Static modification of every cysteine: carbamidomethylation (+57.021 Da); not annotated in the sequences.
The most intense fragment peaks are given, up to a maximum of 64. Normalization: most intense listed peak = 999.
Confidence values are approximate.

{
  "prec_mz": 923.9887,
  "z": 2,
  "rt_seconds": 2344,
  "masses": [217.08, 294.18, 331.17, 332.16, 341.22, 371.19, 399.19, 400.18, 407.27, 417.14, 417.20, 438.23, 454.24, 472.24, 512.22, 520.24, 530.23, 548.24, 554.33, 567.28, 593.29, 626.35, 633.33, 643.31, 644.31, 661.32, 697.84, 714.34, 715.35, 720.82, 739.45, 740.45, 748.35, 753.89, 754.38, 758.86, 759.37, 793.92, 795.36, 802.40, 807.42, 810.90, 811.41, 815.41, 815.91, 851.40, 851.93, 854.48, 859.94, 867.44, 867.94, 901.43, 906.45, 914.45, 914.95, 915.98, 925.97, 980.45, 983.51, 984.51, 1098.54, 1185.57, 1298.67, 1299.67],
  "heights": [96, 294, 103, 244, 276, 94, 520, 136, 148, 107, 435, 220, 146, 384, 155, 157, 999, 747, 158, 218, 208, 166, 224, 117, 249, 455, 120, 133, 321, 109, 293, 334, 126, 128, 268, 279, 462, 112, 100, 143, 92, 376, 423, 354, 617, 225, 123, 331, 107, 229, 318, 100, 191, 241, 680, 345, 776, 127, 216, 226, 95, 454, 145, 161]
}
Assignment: ILNLGDLKEHFEGFSK, probability 0.90
Mass error: +0.2 ppm
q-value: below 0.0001
Marked peaks:
341.22	b3
438.23	y4
567.28	y5
626.35	b6
714.34	y6
753.89	y13^2+
807.42	b14^2+
810.90	y14^2+
811.41	y14^2+ M+1
851.40	y7
867.44	y15^2+
867.94	y15^2+ M+1
980.45	y8

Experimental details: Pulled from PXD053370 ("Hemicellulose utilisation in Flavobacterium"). Origin (species): Flavobacterium sp. F52. Enzyme: trypsin. Instrument | Orbitrap Fusion.